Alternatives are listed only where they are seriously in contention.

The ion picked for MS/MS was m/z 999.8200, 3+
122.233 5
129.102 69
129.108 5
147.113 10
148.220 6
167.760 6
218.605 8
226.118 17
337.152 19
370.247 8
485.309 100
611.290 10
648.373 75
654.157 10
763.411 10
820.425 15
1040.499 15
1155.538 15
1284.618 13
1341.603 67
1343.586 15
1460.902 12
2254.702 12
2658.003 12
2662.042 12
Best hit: EDKPSAPIKPTNTYIGEDNYDYPQIK picked at isotope +1
Est. probability: 70%
Also possible: EDKPSAPIKPTN[Deamidated]TYIGEDNYDYPQIK (prob. 20%)
Measured neutral mass: 2996.438 Da (M+1 peak)
Matched peaks for the first candidate: 147.113 y1, 485.309 y4, 648.373 y5, 763.411 y6, 1040.499 y8, 1155.538 y9, 1341.603 y11, 129.102 y1-H2O, 370.247 y3-H2O, 820.425 b8-H2O, 226.118 internal PQ

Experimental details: Sample from Homo sapiens. Protein cleavage by trypsin. Fragmentation mode: HCD.